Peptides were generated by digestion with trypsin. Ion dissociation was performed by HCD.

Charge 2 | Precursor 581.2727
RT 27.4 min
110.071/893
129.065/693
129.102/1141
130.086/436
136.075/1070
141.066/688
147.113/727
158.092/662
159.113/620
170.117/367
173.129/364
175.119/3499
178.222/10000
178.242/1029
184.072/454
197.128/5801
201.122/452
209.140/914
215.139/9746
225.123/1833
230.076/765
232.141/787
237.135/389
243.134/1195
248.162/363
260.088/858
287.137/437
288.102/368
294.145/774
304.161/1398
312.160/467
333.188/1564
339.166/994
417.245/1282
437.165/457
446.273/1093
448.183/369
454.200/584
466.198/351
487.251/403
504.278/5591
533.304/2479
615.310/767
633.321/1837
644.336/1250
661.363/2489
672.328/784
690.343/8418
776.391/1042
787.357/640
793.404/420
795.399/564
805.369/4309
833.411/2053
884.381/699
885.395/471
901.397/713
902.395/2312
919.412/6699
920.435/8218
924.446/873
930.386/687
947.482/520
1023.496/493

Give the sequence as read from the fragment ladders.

Taking the precursor at m/z 581.2727 with its charge of 2+, we get a neutral mass of 1160.531 Da.

y ions read from the C-terminal end; the starting point is water plus a proton (19.018):
y1 175.119: +156.101 = R
y2 304.161: +129.042 = E
y3 417.245: +113.084 = L/I
y4 504.278: +87.033 = S
y5 633.321: +129.043 = E
y6 690.343: +57.022 = G
y7 805.369: +115.026 = D
y8 919.412: +114.043 = N
Whole peptide (MH+) minus the last y ion: 242.13 = maybe E + L/I, or K + N; order not shown

The steps fix <242.13>NDGESLER, where a mass stands for residues that they leave open. L stands for leucine or isoleucine, which have the same mass.

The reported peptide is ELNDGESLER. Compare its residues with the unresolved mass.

242.13: EL, 242.127 by calculation
The whole peptide comes to 1160.531 Da, against 1160.531 measured.

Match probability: 99%
Interpreted peaks: 158.092: y1-NH3, 173.129: int(SL-CO), 175.119: y1, 201.122: int(SL), 215.139: a2, 225.123: b2-H2O, 230.076: int(ND), 243.134: b2, 287.137: y2-NH3, 304.161: y2, 339.166: b3-H2O, 417.245: y3, 487.251: y4-NH3, 504.278: y4, 615.310: y5-H2O, 633.321: y5, 672.328: y6-H2O, 690.343: y6, 787.357: y7-H2O, 805.369: y7, 901.397: y8-H2O, 919.412: y8
Likely interfering peptide: ELSGDQSLTGR [z=2] - 232.141: y2, 333.188: y3, 446.273: y4, 533.304: y5, 661.363: y6, 776.391: y7, 833.411: y8